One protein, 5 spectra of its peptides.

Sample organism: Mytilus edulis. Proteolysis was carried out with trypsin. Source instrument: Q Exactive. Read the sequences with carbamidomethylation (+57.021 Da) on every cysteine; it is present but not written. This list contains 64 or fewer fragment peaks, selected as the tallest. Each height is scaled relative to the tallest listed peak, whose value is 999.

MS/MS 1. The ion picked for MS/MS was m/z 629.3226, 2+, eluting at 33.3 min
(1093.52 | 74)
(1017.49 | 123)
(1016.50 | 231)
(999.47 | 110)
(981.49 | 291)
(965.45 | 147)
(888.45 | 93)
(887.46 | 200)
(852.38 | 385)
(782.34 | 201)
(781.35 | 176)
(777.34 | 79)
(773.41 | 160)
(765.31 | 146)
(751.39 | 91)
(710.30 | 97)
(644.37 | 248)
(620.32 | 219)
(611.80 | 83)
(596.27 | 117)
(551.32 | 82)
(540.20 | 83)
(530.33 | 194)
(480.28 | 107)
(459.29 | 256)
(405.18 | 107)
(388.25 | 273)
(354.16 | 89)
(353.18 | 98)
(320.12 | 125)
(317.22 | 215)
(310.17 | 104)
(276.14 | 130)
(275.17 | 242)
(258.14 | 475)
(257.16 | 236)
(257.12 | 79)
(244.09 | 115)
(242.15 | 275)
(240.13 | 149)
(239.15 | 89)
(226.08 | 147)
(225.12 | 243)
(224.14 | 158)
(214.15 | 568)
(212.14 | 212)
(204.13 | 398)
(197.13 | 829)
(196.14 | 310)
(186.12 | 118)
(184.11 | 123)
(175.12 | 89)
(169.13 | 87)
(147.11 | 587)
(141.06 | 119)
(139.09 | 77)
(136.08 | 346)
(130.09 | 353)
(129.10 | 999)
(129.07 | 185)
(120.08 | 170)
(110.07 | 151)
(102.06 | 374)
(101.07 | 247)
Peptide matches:
* QLENENAALQK	near certain, 99%
Peak assignments: y1-H2O+ (129.10) | y1+ (147.11) | a2+ (214.15) | y2-NH3+ (258.14) | b8-H2O+ (852.38) | E immonium (102.06) | y1-NH3+ (130.09) | b2+ (242.15) | y3+ (388.25) | y4+ (459.29) | y6+ (644.37) | a1+ (101.07) | b2-NH3+ (225.12) | y2+ (275.17) | y2-H2O+ (257.16) | y9+ (1016.50) | prec-H2O++ (620.32) | b7-NH3+ (782.34) | y8+ (887.46) | y5+ (530.33) | b7-H2O+ (781.35) | y7+ (773.41) | b2-H2O+ (224.14) | internal EN-H2O (226.08) | b9-H2O+ (965.45) | b5-H2O+ (596.27) | internal EN (244.09) | y9-NH3+ (999.47) | b3-H2O+ (353.18) | b6-H2O+ (710.30) | b3-NH3+ (354.16) | internal NAA (257.12) | b10-H2O+ (1093.52)

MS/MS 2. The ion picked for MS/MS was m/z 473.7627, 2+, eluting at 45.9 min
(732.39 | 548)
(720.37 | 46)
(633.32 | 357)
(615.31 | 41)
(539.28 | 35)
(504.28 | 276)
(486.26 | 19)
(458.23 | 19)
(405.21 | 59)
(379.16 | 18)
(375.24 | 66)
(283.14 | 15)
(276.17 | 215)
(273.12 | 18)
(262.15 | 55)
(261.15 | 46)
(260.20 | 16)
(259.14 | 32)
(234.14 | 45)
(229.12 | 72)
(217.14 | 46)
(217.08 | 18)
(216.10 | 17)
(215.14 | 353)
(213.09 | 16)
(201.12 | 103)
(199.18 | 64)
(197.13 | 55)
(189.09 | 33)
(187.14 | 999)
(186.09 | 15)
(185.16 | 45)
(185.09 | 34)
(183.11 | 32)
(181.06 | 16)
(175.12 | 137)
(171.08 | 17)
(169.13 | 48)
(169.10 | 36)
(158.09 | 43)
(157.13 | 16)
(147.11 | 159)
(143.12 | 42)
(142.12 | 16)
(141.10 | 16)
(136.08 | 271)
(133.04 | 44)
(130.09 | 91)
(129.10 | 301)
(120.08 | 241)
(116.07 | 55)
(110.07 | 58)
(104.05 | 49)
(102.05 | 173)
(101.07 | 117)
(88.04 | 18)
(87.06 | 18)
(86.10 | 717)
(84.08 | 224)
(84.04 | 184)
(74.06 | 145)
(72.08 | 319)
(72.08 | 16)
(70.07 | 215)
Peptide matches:
* TLVEVETR	near certain, 99%
Peak assignments: a2+ (187.14) | L/I immonium (86.10) | y6+ (732.39) | y5+ (633.32) | b2+ (215.14) | V immonium (72.08) | y4+ (504.28) | y2+ (276.17) | E-H2O immonium (84.04) | E immonium (102.05) | a1+ (74.06) | y1+ (175.12) | internal VE-CO (201.12) | internal VE (229.12) | y3+ (405.21) | b2-H2O+ (197.13) | y1-NH3+ (158.09) | y5-H2O+ (615.31) | y2-NH3+ (259.14) | y4-H2O+ (486.26)

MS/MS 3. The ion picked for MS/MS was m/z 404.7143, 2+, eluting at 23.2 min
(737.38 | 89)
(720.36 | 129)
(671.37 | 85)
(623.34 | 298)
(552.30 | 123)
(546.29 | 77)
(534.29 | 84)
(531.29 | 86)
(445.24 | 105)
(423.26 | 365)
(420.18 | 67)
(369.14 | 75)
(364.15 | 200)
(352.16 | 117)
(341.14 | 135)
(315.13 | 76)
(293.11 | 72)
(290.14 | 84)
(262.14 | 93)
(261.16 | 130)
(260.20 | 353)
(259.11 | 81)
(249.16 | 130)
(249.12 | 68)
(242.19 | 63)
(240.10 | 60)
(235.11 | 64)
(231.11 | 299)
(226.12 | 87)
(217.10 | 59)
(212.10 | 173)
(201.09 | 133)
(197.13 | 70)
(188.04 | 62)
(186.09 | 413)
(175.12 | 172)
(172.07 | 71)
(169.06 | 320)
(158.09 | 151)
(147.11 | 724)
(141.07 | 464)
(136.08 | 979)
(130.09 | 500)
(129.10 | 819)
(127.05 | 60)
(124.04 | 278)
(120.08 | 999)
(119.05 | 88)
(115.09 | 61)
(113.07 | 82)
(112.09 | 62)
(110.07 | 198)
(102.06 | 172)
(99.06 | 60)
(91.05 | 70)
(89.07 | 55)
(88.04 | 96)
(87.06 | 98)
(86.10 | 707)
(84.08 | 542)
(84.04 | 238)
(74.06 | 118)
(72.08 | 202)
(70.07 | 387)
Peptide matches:
* ANAEYLK	near certain, 99%
Peak assignments: Y immonium (136.08) | y1-H2O+ (129.10) | y1+ (147.11) | L/I immonium (86.10) | K-NH3 immonium (84.08) | y1-NH3+ (130.09) | b2+ (186.09) | y3+ (423.26) | y2+ (260.20) | b2-NH3+ (169.06) | y5+ (623.34) | E-H2O immonium (84.04) | internal AEY (364.15) | E immonium (102.06) | a2+ (158.09) | internal AE (201.09) | y6-NH3+ (720.36) | y4+ (552.30) | N immonium (87.06) | y6+ (737.38) | y4-H2O+ (534.29) | internal NAE (315.13) | b4-NH3+ (369.14) | internal EY (293.11) | y2-H2O+ (242.19) | b3-NH3+ (240.10)

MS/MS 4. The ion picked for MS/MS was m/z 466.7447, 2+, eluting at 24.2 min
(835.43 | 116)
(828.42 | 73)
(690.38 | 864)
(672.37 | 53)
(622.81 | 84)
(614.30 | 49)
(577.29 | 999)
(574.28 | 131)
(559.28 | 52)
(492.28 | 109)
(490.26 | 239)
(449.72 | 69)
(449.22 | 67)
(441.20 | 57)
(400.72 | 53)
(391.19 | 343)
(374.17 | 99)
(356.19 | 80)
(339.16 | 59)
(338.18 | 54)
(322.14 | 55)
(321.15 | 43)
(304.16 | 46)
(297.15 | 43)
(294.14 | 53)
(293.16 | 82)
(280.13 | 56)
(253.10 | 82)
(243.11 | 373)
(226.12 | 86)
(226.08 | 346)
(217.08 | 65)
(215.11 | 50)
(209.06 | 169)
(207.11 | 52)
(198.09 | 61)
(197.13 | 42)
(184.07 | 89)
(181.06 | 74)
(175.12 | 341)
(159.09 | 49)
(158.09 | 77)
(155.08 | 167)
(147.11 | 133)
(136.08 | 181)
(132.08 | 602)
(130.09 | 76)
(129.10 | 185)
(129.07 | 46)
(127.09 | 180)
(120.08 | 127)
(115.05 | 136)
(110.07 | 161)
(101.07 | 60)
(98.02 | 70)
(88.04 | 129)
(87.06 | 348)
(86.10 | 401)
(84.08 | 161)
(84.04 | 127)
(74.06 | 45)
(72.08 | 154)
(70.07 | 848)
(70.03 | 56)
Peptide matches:
* NQLSVSER	near certain, 99%
Peak assignments: y5+ (577.29) | y6+ (690.38) | L/I immonium (86.10) | b2+ (243.11) | a1+ (87.06) | b2-NH3+ (226.08) | y3+ (391.19) | y1+ (175.12) | y4+ (490.26) | V immonium (72.08) | E-H2O immonium (84.04) | y3-NH3+ (374.17) | b3+ (356.19) | y1-NH3+ (158.09) | internal SE (217.08) | Q immonium (101.07) | b3-NH3+ (339.16) | b3-H2O+ (338.18) | y6-H2O+ (672.37) | y7-H2O++ (400.72) | y5-H2O+ (559.28) | a2+ (215.11) | y2+ (304.16)

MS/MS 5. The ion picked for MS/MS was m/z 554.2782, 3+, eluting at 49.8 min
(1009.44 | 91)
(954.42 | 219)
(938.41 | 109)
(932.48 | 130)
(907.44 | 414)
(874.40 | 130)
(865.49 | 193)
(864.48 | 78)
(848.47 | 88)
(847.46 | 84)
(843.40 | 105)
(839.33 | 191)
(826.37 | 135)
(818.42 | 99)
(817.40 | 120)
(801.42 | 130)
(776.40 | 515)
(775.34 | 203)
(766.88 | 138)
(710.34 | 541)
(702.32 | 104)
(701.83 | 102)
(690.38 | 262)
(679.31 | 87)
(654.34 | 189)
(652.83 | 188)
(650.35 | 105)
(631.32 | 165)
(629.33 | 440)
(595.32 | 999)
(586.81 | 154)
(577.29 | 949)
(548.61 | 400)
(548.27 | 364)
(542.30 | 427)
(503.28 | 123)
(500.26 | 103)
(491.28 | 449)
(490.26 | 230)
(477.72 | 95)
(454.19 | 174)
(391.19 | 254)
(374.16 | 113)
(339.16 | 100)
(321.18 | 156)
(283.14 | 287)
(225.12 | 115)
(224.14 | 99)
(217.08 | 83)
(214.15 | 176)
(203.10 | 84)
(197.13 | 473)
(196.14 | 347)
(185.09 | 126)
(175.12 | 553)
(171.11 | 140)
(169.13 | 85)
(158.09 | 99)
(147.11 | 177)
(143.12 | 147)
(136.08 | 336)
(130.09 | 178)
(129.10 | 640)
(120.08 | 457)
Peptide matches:
* QLDDTRNQLSVSER	near certain, 99%
Peak assignments: y10++ (595.32) | y5+ (577.29) | y1+ (175.12) | y12++ (710.34) | prec-NH3+++ (548.61) | prec-H2O+++ (548.27) | y6+ (690.38) | y3+ (391.19) | y4+ (490.26) | b8-NH3+ (954.42) | y11++ (652.83) | a2+ (214.15) | b4-H2O+ (454.19) | y10-NH3++ (586.81) | y13++ (766.88) | b7-NH3+ (826.37) | y7-NH3+ (801.42) | y8+ (932.48) | b2-NH3+ (225.12) | y3-NH3+ (374.16) | b7+ (843.40) | internal TRNQ (500.26) | y12-NH3++ (701.83) | b3-H2O+ (339.16) | y7+ (818.42) | b2-H2O+ (224.14) | y1-NH3+ (158.09) | b8-NH3++ (477.72) | internal DT (217.08)

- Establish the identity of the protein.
  Paramyosin (MEDL_24660, A0A8S3RM96).

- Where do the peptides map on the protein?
  QLENENAALQK (374-384), TLVEVETR (526-533), ANAEYLK (562-568), QLDDTRNQLSVSER (590-603), NQLSVSER (596-603).

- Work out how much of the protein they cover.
  A total of 40 of 869 residues (5%).